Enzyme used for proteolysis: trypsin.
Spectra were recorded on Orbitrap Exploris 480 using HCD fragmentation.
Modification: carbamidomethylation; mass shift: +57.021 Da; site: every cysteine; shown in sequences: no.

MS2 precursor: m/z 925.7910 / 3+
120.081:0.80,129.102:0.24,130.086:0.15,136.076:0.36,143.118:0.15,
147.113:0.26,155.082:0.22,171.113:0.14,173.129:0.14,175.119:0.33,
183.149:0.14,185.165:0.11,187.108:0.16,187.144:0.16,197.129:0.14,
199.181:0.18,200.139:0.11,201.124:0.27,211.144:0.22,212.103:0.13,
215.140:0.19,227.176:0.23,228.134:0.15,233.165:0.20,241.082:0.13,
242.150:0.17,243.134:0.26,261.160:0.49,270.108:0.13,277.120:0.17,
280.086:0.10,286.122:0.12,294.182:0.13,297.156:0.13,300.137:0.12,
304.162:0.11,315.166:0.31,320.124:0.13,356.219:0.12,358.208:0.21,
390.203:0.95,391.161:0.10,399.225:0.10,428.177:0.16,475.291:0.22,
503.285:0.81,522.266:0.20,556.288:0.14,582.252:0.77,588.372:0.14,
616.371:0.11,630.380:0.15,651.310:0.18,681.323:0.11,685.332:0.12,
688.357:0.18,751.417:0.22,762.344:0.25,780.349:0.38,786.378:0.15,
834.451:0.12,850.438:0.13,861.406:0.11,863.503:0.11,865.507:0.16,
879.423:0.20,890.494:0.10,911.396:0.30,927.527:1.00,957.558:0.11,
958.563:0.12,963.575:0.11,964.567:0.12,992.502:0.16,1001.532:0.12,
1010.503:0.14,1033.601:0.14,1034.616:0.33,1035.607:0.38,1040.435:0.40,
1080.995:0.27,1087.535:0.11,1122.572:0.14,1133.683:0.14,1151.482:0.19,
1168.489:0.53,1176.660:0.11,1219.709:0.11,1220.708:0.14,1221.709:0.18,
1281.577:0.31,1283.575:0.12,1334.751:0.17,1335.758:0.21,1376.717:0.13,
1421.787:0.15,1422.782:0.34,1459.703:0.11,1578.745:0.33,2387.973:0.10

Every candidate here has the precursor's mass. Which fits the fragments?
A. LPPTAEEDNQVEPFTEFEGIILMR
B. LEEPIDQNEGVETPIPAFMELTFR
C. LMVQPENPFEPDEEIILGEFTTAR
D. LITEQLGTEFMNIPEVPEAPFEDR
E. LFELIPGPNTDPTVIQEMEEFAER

LFELIPGPNTDPTVIQEMEEFAER, listed as E. Series b and y, matched ions: 2 for A, 3 for B, 1 for C, 2 for D and 14 for E.

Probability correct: 0.99
Fragment annotation:
- 390.203: b3
- 503.285: b4
- 120.081: imm F
- 582.252: PGPNTD internal
- 1168.489: y9
- 261.160: b2
- 1040.435: y8
- 780.349: y6
- 175.119: y1
- 1578.745: y13
- 1281.577: y10
- 911.396: y7
- 762.344: y6-H2O
- 475.291: a4
- 522.266: y4
- 233.165: a2
- 651.310: y5
- 428.177: PNTD internal
- 588.372: a5
- 356.219: ELI internal
- 616.371: b5
- 304.162: y2